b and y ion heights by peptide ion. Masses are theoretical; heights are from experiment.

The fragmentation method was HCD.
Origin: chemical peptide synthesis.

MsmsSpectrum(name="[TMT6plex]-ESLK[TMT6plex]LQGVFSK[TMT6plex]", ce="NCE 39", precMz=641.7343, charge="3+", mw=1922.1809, data=[(359.213,53,"b(1)+"),(376.276,47,"y(1)+"),(446.245,34,"b(2)+"),(458.797,82,"b(4)++"),(463.308,70,"y(2)+"),(515.339,53,"b(5)++"),(559.329,22,"b(3)+"),(579.368,88,"b(6)++"),(607.879,94,"b(7)++"),(610.376,100,"y(3)+"),(657.413,66,"b(8)++"),(682.937,24,"y(8)++"),(709.445,20,"y(4)+"),(730.948,28,"b(9)++"),(739.479,10,"y(9)++"),(766.466,78,"y(5)+"),(774.464,13,"b(10)++"),(782.995,41,"y(10)++"),(894.525,33,"y(6)+"),(916.587,8,"b(4)+"),(1007.609,23,"y(7)+"),(1029.671,5,"b(5)+"),(1157.729,7,"b(6)+"),(1214.751,5,"b(7)+")])

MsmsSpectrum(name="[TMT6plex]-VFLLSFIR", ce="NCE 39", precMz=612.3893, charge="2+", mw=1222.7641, data=[(175.119,100,"y(1)+"),(288.203,6,"y(2)+"),(329.239,56,"b(1)+"),(435.271,5,"y(3)+"),(476.307,35,"b(2)+"),(522.303,9,"y(4)+"),(589.391,49,"b(3)+"),(635.388,16,"y(5)+"),(702.475,36,"b(4)+"),(748.472,14,"y(6)+"),(789.507,50,"b(5)+"),(895.540,52,"y(7)+"),(936.576,15,"b(6)+"),(1049.660,9,"b(7)+")])

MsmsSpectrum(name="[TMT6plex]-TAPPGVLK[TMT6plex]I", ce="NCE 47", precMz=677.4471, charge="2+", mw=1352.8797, data=[(331.218,100,"b(1)+"),(402.255,55,"b(2)+"),(428.297,2,"y(6)++"),(476.823,2,"y(7)++"),(489.360,33,"y(2)+"),(499.308,5,"b(3)+"),(602.444,19,"y(3)+"),(653.382,8,"b(5)+"),(701.512,5,"y(4)+"),(752.450,4,"b(6)+"),(758.534,8,"y(5)+"),(855.586,15,"y(6)+"),(952.639,10,"y(7)+"),(1023.676,1,"y(8)+")])

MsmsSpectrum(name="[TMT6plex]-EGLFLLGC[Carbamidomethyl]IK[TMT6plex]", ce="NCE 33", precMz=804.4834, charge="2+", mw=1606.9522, data=[(359.213,53,"b(1)+"),(376.276,100,"y(1)+"),(416.234,28,"b(2)+"),(489.360,33,"y(2)+"),(529.318,61,"b(3)+"),(649.390,23,"y(3)+"),(676.387,70,"b(4)+"),(706.412,96,"y(4)+"),(789.471,63,"b(5)+"),(819.496,68,"y(5)+"),(902.555,47,"b(6)+"),(932.580,33,"y(6)+"),(959.576,12,"b(7)+"),(1079.648,27,"y(7)+"),(1119.607,14,"b(8)+"),(1192.733,4,"y(8)+"),(1232.691,12,"b(9)+"),(1249.754,16,"y(9)+")])

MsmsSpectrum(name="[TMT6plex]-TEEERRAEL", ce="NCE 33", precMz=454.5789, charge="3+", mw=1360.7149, data=[(132.102,16,"y(1)+"),(322.696,27,"y(5)++"),(331.218,10,"b(1)+"),(387.217,100,"y(6)++"),(437.727,2,"b(5)++"),(451.738,18,"y(7)++"),(460.260,38,"b(2)+"),(488.283,4,"y(4)+"),(516.259,3,"y(8)++"),(589.303,60,"b(3)+"),(718.346,9,"b(4)+")])

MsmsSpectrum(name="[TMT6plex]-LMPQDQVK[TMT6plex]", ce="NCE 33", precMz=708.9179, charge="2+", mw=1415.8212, data=[(343.254,73,"b(1)+"),(376.276,34,"y(1)+"),(472.274,9,"y(6)++"),(474.295,73,"b(2)+"),(475.344,9,"y(2)+"),(537.794,4,"y(7)++"),(603.403,40,"y(3)+"),(699.406,14,"b(4)+"),(718.430,12,"y(4)+"),(814.433,42,"b(5)+"),(846.488,3,"y(5)+"),(942.492,12,"b(6)+"),(943.541,100,"y(6)+"),(1041.560,9,"b(7)+"),(1074.582,33,"y(7)+")])

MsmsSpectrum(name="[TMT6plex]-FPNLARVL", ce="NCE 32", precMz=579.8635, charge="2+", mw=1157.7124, data=[(132.102,2,"y(1)+"),(231.170,13,"y(2)+"),(377.239,88,"b(1)+"),(387.271,2,"y(3)+"),(391.748,4,"y(7)++"),(458.309,3,"y(4)+"),(464.782,83,"b(6)++"),(474.291,3,"b(2)+"),(514.316,21,"b(7)++"),(588.334,23,"b(3)+"),(685.436,3,"y(6)+"),(701.418,20,"b(4)+"),(772.456,12,"b(5)+"),(782.488,100,"y(7)+")])

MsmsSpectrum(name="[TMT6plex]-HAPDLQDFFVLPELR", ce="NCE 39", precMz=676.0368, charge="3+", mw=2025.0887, data=[(175.119,21,"y(1)+"),(219.637,3,"b(2)++"),(257.653,7,"y(4)++"),(268.163,3,"b(3)++"),(288.203,46,"y(2)+"),(314.195,1,"y(5)++"),(325.677,96,"b(4)++"),(367.229,40,"b(1)+"),(382.219,22,"b(5)++"),(417.246,3,"y(3)+"),(437.263,4,"y(7)++"),(438.266,72,"b(2)+"),(446.248,22,"b(6)++"),(503.761,100,"b(7)++"),(514.298,49,"y(4)+"),(535.319,1,"b(3)+"),(577.296,6,"b(8)++"),(627.382,31,"y(5)+"),(650.346,42,"b(4)+"),(726.451,31,"y(6)+"),(763.430,16,"b(5)+"),(873.519,23,"y(7)+"),(891.489,3,"b(6)+"),(1006.516,10,"b(7)+"),(1020.588,11,"y(8)+"),(1135.615,12,"y(9)+"),(1153.584,2,"b(8)+"),(1263.673,1,"y(10)+")])